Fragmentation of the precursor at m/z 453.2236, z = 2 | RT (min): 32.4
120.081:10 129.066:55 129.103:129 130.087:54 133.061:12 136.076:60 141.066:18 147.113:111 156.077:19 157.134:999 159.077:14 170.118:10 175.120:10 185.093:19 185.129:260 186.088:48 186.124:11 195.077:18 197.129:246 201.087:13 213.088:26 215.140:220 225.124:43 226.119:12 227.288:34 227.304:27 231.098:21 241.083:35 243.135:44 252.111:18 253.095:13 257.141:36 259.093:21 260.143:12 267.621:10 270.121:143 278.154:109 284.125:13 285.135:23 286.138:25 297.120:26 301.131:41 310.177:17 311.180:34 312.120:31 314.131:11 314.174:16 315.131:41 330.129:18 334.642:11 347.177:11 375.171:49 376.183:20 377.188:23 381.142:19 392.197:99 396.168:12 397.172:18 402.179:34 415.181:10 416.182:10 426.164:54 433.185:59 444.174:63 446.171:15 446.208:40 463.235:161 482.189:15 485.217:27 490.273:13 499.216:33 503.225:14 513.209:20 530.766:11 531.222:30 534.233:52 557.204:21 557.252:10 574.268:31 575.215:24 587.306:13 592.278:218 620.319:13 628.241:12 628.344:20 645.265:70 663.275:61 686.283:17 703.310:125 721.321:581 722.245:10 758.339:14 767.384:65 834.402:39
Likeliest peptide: ALEEANMK, probability 99%
Formula: C37H64N10O14S; Order not shown by the fragments: none
Fragment annotation:
m/z 129.103: y(1)-18
m/z 130.087: y(1)-17
m/z 147.113: y(1)
m/z 157.134: a(2)
m/z 185.129: b(2)
m/z 186.088: internal AN
m/z 201.087: internal EA
m/z 215.140: internal LE-28
m/z 225.124: internal LE-18
m/z 231.098: internal EE-28
m/z 241.083: internal EE-18
m/z 243.135: internal LE
m/z 259.093: internal EE
m/z 260.143: y(2)-18
m/z 278.154: y(2)
m/z 297.120: internal EAN-18
m/z 312.120: internal EEA-18
m/z 314.174: b(3)
m/z 315.131: internal EAN
m/z 330.129: internal EEA
m/z 375.171: y(3)-17
m/z 392.197: y(3)
m/z 444.174: internal EEAN
m/z 446.171: internal EANM
m/z 446.208: y(4)-17
m/z 463.235: y(4)
m/z 574.268: y(5)-18
m/z 592.278: y(5)
m/z 703.310: y(6)-18
m/z 721.321: y(6)
m/z 834.402: y(7)

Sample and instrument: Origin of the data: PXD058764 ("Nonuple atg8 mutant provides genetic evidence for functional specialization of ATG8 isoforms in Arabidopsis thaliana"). Sample species: Arabidopsis thaliana. Conditions of this sample: strain: Col-0; material: seedlings, 7-day-old; extract: streptavidin pull-down of biotinylated proteins, on-bead trypsin digest. The proteins underwent trypsin digestion. How were the spectra acquired? On Orbitrap Exploris 480, using HCD.